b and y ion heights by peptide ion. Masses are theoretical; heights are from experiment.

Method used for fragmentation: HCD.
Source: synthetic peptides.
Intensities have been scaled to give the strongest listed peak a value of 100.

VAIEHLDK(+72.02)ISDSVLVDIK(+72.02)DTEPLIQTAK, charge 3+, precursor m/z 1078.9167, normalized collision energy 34
• (147.113 17.11) (y(1))
• (171.113 19.02) (b(2))
• (218.150 15.81) (y(2))
• (319.198 25.00) (y(3))
• (447.256 35.23) (y(4))
• (489.766 17.35) (b(8)^2)
• (546.308 11.88) (b(9)^2)
• (550.298 18.25) (b(5))
• (560.340 20.85) (y(5))
• (647.338 16.94) (b(11)^2)
• (658.359 12.88) (y(11)^2)
• (663.382 9.45) (b(6))
• (690.854 25.51) (b(12)^2)
• (770.477 100.00) (y(7))
• (778.409 18.64) (b(7))
• (899.520 19.58) (y(8))
• (978.525 53.08) (b(8))
• (1000.567 28.03) (y(9))
• (1091.609 84.81) (b(9))
• (1115.594 54.88) (y(10))
• (1178.642 11.27) (b(10))
• (1293.668 31.08) (b(11))
• (1315.710 47.19) (y(11))
• (1380.701 22.67) (b(12))
• (1479.769 24.06) (b(13))
• (1543.821 24.51) (y(13))
• (1544.819 20.58) (b(27)^2)
• (1592.853 14.98) (b(14))
• (1691.921 13.33) (b(15))

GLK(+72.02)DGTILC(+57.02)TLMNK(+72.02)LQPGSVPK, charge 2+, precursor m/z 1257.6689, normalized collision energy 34
• (147.113 8.30) (y(1))
• (171.113 4.51) (b(2))
• (244.166 59.18) (y(2))
• (343.234 5.38) (y(3))
• (371.229 14.43) (b(3))
• (430.266 2.86) (y(4))
• (486.256 6.25) (b(4))
• (487.287 3.42) (y(5))
• (584.340 100.00) (y(6))
• (644.325 7.48) (b(6))
• (712.399 9.97) (y(7))
• (757.409 4.56) (b(7))
• (825.483 9.12) (y(8))
• (870.493 2.34) (b(8))
• (1025.599 6.12) (y(9))
• (1139.642 10.39) (y(10))
• (1270.682 10.46) (y(11))
• (1383.766 5.50) (y(12))
• (1484.814 6.76) (y(13))

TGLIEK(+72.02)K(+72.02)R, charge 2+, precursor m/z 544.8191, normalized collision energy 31
• (159.076 34.81) (b(2))
• (175.119 41.41) (y(1))
• (272.160 66.41) (b(3))
• (352.701 3.53) (y(4)^2)
• (375.235 6.81) (y(2))
• (385.245 3.71) (b(4))
• (409.243 6.57) (y(5)^2)
• (575.351 28.15) (y(3))
• (704.394 100.00) (y(4))
• (714.403 5.34) (b(6))
• (817.478 99.07) (y(5))
• (930.562 15.73) (y(6))
• (987.583 6.81) (y(7))

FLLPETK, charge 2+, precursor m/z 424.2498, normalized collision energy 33
• (147.113 10.46) (y(1))
• (237.632 2.81) (y(4)^2)
• (248.160 62.11) (y(2))
• (261.160 37.79) (b(2))
• (294.174 1.53) (y(5)^2)
• (377.203 8.01) (y(3))
• (474.256 100.00) (y(4))
• (587.340 44.78) (y(5))
• (700.424 8.28) (y(6))

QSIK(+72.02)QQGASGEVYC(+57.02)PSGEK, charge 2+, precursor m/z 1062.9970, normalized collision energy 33
• (147.113 7.99) (y(1))
• (329.182 50.59) (b(3))
• (517.262 100.00) (y(5))
• (529.298 11.78) (b(4))
• (1340.579 12.95) (y(13))

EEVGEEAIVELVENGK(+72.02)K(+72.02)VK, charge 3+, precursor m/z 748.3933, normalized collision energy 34
• (147.113 31.45) (y(1))
• (246.181 11.08) (y(2))
• (259.092 28.15) (b(2))
• (358.161 6.43) (b(3))
• (409.243 7.81) (y(6)^2)
• (415.182 7.12) (b(4))
• (446.297 37.74) (y(3))
• (544.225 7.23) (b(5))
• (646.413 9.43) (y(4))
• (673.268 7.61) (b(6))
• (703.435 36.74) (y(5))
• (744.305 43.58) (b(7))
• (817.478 68.26) (y(6))
• (857.389 35.79) (b(8))
• (946.520 100.00) (y(7))
• (956.457 21.61) (b(9))
• (1045.589 58.79) (y(8))
• (1085.500 24.58) (b(10))
• (1158.673 23.35) (y(9))
• (1287.715 21.03) (y(10))
• (1386.784 13.89) (y(11))

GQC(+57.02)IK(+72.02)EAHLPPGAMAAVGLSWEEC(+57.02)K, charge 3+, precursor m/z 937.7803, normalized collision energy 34
• (147.113 46.17) (y(1))
• (186.087 100.00) (b(2))
• (419.674 7.86) (y(6)^2)
• (652.327 44.51) (b(11)^2)
• (951.424 25.56) (y(7))
• (1008.445 90.82) (y(8))
• (1303.646 31.10) (b(11))
• (1377.656 12.07) (y(24)^2)

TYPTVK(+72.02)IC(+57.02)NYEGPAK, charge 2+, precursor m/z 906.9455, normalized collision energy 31
• (147.113 49.29) (y(1))
• (218.150 15.81) (y(2))
• (265.118 48.46) (b(2))
• (315.203 42.77) (y(3))
• (362.171 6.63) (b(3))
• (372.224 100.00) (y(4))
• (463.219 3.74) (b(4))
• (501.267 30.91) (y(5))
• (562.287 3.98) (b(5))
• (664.330 20.34) (y(6))
• (749.848 0.97) (b(12)^2)
• (762.403 3.53) (b(6))
• (774.890 1.68) (y(13)^2)
• (778.373 39.23) (y(7))
• (833.893 6.69) (b(14)^2)
• (875.487 0.57) (b(7))
• (1149.561 1.50) (b(9))
• (1251.604 2.24) (y(10))
• (1441.667 4.45) (b(11))
• (1498.688 0.76) (b(12))
• (1595.741 0.64) (b(13))

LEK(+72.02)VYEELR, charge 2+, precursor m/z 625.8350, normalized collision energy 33
• (175.119 14.11) (y(1))
• (243.134 18.08) (b(2))
• (288.203 24.49) (y(2))
• (417.246 12.28) (y(3))
• (443.250 38.28) (b(3))
• (504.772 6.33) (y(7)^2)
• (542.318 2.78) (b(4))
• (546.288 18.31) (y(4))
• (709.352 100.00) (y(5))
• (808.420 73.83) (y(6))
• (1008.536 72.85) (y(7))
• (1137.579 14.51) (y(8))

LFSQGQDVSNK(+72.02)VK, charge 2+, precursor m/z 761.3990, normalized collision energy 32
• (147.113 30.64) (y(1))
• (246.181 19.96) (y(2))
• (261.160 75.49) (b(2))
• (348.192 20.91) (b(3))
• (373.724 0.19) (y(6)^2)
• (431.237 1.69) (y(7)^2)
• (446.297 15.15) (y(3))
• (476.250 2.39) (b(4))
• (495.267 1.34) (y(8)^2)
• (523.777 1.04) (y(9)^2)
• (533.272 5.27) (b(5))
• (560.340 17.70) (y(4))
• (587.807 6.52) (y(10)^2)
• (631.323 3.73) (y(11)^2)
• (638.812 0.21) (b(11)^2)
• (647.372 76.22) (y(5))
• (661.330 2.42) (b(6))
• (704.857 2.57) (y(12)^2)
• (746.441 27.93) (y(6))
• (776.357 1.70) (b(7))
• (861.468 48.32) (y(7))
• (875.426 0.56) (b(8))
• (989.526 23.41) (y(8))
• (1046.548 100.00) (y(9))
• (1076.501 0.16) (b(10))
• (1174.606 11.92) (y(10))
• (1261.638 47.53) (y(11))
• (1408.707 1.88) (y(12))